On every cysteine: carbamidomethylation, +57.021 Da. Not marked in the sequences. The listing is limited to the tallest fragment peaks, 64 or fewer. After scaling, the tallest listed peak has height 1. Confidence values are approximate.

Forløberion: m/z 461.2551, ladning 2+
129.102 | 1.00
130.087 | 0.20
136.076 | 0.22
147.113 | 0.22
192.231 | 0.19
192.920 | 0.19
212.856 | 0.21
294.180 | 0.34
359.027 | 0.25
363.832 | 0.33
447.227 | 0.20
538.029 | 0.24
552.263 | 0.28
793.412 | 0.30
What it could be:
#1 KLQEEFK, confident, 98%
Molecular formula: C42H68N10O13
Theoretical neutral mass: 920.4967 Da
Share of listed intensity explained: 56%
Bonds covered: 4 of 6
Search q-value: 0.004
Residues the ladder does not order: L2-Q3
Fragment ions:
129.102 y_1-H2O
130.087 y_1-NH3
147.113 y_1
294.180 y_2
552.263 y_4
793.412 y_6

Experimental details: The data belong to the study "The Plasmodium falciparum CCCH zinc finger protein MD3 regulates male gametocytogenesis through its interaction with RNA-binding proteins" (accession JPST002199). The protein sample was treated with trypsin for digestion. Fragmentation technique: HCD.